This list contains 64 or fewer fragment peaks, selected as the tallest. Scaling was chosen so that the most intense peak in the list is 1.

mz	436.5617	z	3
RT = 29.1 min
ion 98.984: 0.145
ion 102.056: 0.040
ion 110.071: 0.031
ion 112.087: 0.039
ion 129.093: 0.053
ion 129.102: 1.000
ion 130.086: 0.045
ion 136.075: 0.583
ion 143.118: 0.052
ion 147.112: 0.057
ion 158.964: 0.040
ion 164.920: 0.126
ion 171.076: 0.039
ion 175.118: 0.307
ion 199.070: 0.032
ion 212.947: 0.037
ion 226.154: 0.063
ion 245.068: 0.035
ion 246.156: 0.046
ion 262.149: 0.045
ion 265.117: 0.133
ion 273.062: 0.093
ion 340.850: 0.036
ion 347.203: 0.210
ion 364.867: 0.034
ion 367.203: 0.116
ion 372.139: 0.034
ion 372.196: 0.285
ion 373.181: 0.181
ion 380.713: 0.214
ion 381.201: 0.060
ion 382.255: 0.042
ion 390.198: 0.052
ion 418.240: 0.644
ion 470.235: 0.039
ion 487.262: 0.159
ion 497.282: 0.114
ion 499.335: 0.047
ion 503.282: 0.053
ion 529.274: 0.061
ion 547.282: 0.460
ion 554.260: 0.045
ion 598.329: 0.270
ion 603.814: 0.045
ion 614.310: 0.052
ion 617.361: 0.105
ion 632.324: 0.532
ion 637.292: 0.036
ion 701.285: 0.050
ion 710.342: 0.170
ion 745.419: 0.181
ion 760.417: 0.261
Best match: TDRPKYEATAR 99%
Error: +0.2 ppm
Ion assignments:
| m/z | ion |
|---|---|
| 102.06 | imm E |
| 112.09 | imm R-NH3 |
| 136.08 | imm Y |
| 175.12 | y1 |
| 199.07 | b2-H2O |
| 226.15 | internal-PK |
| 246.16 | y2 |
| 347.20 | y3 |
| 372.20 | b6-H2O^2 |
| 373.18 | b3 |
| 381.20 | b6^2 |
| 382.26 | internal-RPK |
| 418.24 | y4 |
| 470.24 | b4 |
| 497.28 | internal-DRPK |
| 529.27 | y5-H2O |
| 547.28 | y5 |
| 598.33 | b5 |
| 603.81 | y10^2 |
| 710.34 | y6 |

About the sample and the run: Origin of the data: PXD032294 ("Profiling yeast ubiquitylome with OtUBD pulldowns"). Sample species: Saccharomyces cerevisiae. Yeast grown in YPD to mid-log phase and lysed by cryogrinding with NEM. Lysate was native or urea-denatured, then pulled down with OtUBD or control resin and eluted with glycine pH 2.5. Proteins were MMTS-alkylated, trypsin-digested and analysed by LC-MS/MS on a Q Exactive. Sample details: material: whole cell lysate, affinity pulldown eluate; medium: YPD; time: mid-exponential phase. The enzyme used for digestion was trypsin. Run on Q Exactive.